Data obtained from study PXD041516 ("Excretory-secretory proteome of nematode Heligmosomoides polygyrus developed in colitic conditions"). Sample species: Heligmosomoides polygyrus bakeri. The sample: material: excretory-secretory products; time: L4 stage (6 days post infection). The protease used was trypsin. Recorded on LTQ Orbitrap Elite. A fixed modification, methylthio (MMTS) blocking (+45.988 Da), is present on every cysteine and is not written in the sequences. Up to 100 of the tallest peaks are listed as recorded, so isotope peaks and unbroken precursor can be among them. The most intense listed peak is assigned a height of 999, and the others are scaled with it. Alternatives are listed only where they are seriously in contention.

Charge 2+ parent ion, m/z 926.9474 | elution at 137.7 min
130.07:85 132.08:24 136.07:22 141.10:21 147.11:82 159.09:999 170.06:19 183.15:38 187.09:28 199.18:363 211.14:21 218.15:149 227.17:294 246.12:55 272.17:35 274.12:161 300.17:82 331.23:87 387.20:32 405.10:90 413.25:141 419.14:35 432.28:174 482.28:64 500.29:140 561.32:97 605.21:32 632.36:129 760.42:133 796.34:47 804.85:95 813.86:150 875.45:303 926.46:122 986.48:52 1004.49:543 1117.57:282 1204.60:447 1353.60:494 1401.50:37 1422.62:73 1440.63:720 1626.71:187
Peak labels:
147.11,y1
218.15,y2
432.28,y4
561.32,y5
632.36,y6
760.42,y7
875.45,y8
1004.49,y9
1117.57,y10
1204.60,y11
1353.60,y12
1440.63,y13
1626.71,y14
813.86,y14^2+
227.17,b2
413.25,b3
500.29,b4
986.48,y9-H2O
1422.62,y13-H2O
804.85,y14-H2O^2+
482.28,b4-H2O
199.18,a2
246.12,WS-CO internal
272.17,LW-CO internal
274.12,WS internal
300.17,LW internal
387.20,LWS internal
159.09,Imm-W
Best candidate: LLWSCSLEDQAETLAK (prob. 0.99)
PTMs: only the fixed ones; Theoretical neutral mass: 1851.8747 Da; Protein match: Venom allergen/ancylostoma secreted protein-like 12 (G4XWY0); Position in protein: 77-92; Protein's organism: Heligmosomoides polygyrus; Residues the ladder does not order: T13-L14